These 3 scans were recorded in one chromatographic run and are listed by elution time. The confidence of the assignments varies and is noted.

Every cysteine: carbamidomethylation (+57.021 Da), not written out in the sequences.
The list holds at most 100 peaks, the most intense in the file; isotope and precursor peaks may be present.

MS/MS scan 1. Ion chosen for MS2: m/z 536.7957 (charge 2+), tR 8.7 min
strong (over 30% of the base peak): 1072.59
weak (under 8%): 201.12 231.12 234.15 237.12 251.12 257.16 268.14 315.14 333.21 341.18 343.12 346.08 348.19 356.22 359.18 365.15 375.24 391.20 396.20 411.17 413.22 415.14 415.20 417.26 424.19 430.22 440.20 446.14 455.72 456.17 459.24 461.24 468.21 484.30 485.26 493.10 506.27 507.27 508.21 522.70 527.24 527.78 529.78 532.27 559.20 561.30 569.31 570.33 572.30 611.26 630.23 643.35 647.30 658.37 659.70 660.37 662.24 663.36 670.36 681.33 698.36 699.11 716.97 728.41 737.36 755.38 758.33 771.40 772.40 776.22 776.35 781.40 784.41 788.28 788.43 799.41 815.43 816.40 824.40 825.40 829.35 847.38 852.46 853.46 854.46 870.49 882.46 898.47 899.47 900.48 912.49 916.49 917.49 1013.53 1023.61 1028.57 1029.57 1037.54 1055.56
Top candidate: RQQVGETVR [probable]
Annotation: y2-NH3+ (257.16) | b2-NH3+ (268.14) | y3+ (375.24) | b7-H2O++ (391.20) | b3-NH3+ (396.20) | b3+ (413.22) | y5+ (561.30) | b5+ (569.31) | y6-NH3+ (643.35) | y6+ (660.37) | a6+ (670.36) | b6-NH3+ (681.33) | b6+ (698.36) | y7-NH3+ (771.40) | y7-NH3+ iso1 (772.40) | b7-H2O+ (781.40) | y7+ (788.43) | b7+ (799.41) | b8+ (898.47) | y8-NH3+ (899.47) | y8-NH3+ iso1 (900.48) | y8+ (916.49) | y8+ iso1 (917.49) | prec+ (1072.59)

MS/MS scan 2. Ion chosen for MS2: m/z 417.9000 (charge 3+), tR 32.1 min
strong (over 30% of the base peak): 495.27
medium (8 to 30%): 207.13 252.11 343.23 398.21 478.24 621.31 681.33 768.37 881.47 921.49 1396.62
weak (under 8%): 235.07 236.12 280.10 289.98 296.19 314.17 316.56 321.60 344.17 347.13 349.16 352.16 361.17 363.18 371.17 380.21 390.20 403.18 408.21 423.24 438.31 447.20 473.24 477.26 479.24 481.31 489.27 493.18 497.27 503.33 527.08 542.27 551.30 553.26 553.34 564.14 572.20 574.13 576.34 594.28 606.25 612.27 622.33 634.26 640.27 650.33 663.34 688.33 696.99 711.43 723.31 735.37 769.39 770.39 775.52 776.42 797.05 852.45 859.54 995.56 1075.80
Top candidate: VGTILSWPHNK [probable]
Annotation: int(PHN) (349.16) | int(SWP) (371.17) | y3-H2O+ (380.21) | y3+ (398.21) | y4-NH3+ (478.24) | y4-NH3+ iso1 (479.24) | y4+ (495.27) | b6-H2O+ (553.34) | y6+ (768.37) | y7+ (881.47)

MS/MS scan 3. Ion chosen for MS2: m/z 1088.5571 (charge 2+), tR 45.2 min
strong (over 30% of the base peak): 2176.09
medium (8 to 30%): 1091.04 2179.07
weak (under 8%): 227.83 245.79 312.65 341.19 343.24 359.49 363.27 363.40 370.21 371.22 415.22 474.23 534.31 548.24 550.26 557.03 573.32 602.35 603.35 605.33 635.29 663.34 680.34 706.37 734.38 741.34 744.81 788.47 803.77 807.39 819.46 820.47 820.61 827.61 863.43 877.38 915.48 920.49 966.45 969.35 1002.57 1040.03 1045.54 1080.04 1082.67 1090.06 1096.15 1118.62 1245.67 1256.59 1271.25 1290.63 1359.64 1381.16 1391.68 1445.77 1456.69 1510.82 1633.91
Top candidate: TIKETFVTPEDYRYPFLG [uncertain]
Annotation: b5+ (573.32) | b7+ (819.46) | b14-H2O++ (863.43) | y7+ (915.48) | prec-NH3++ (1080.04) | y10+ (1256.59) | y12+ (1456.69) | prec+ (2176.09)

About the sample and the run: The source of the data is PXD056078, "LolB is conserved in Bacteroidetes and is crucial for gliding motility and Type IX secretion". Taxon: Flavobacterium johnsoniae. The peptides result from digestion with trypsin. Instrument: timsTOF Pro.